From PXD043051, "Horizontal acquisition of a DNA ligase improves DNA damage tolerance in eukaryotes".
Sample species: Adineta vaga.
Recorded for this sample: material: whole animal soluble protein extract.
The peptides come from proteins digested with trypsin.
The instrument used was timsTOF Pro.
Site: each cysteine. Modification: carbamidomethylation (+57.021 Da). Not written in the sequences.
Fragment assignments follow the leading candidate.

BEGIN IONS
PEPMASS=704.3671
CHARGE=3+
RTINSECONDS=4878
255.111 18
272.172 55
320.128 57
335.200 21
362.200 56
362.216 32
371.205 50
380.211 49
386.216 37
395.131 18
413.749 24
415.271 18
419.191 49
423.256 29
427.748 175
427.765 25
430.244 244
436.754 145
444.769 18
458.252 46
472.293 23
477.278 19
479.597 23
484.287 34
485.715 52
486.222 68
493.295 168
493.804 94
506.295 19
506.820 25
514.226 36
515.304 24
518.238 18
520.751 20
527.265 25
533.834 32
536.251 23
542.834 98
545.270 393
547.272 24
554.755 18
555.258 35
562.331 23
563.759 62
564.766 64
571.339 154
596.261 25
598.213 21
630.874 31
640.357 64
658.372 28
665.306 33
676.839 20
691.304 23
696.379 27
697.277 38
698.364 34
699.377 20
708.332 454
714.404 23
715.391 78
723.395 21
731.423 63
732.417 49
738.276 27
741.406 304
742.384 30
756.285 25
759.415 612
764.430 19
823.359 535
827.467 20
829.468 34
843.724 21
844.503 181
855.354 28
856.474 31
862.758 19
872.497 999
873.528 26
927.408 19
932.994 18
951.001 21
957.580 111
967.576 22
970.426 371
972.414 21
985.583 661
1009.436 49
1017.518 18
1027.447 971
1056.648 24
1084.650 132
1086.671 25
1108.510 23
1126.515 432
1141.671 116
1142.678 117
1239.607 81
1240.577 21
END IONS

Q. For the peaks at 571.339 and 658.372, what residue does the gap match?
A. The gap comes to 87.033. The residue that fits is serine (S), residue mass 87.032.

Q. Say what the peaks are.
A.
m/z 272.172: y2 +PR
m/z 430.244: y4 +GT
m/z 545.270: y5 +D
m/z 708.332: y6 +Y
m/z 823.359: y7 +D
m/z 970.426: y8 +F
m/z 485.715: y8++
m/z 1027.447: y9 +G
m/z 514.226: y9++
m/z 1126.515: y10 +V
m/z 563.759: y10++
m/z 1239.607: y11 +I
m/z 676.839: y12++ +L
m/z 458.252: b4
m/z 571.339: b5 +L
m/z 658.372: b6 +S
m/z 759.415: b7 +T
m/z 380.211: b7++
m/z 872.497: b8 +L
m/z 436.754: b8++
m/z 985.583: b9 +I
m/z 493.295: b9++
m/z 1084.650: b10 +V
m/z 542.834: b10++
m/z 1141.671: b11 +G
m/z 691.304: y6-NH3
m/z 1009.436: y9-H2O
m/z 1108.510: y10-H2O
m/z 554.755: y10-H2O++
m/z 640.357: b6-H2O
m/z 741.406: b7-H2O
m/z 742.384: b7-NH3
m/z 371.205: b7-H2O++
m/z 427.748: b8-H2O++
m/z 967.576: b9-H2O
m/z 484.287: b9-H2O++
m/z 562.331: b11-H2O++
m/z 731.423: a7
m/z 844.503: a8
m/z 698.364: parent-H2O+++
m/z 419.191: internal VGFD
m/z 1142.678: b11 M+1

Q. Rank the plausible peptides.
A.
#1 RPFGLSTLIVGFDYDGTPR - firm, 99%

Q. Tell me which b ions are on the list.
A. b4, b5, b6, b7, b8, b9, b10 and b11.

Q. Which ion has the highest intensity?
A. The ion b8 gives the peak at m/z 872.497; it corresponds to the first 8 residues (RPFGLSTL), charge 1+.